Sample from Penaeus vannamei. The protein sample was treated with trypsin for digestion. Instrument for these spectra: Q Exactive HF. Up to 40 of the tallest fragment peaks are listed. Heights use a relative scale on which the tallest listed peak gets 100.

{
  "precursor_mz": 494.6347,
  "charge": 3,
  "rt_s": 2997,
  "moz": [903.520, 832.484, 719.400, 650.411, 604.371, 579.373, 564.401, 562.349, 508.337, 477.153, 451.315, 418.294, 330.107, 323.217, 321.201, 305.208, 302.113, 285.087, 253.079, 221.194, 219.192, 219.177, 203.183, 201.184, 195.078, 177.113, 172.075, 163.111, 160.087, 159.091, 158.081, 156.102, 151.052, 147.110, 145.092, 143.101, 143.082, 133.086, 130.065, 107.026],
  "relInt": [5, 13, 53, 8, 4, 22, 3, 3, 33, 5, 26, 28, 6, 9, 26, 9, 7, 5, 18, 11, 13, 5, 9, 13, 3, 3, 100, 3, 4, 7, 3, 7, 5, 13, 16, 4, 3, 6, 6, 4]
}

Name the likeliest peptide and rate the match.
[iTRAQ8plex]-LWDLAAGK[iTRAQ8plex] (prob. 99%)

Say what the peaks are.
y1 451.32
y2 508.34
y3 579.37
y4 650.41
b1 418.29
b2 604.37
b3 719.40
b4 832.48
b5 903.52
y3-NH3 562.35
imm. W 159.09
cleaved tag 305.21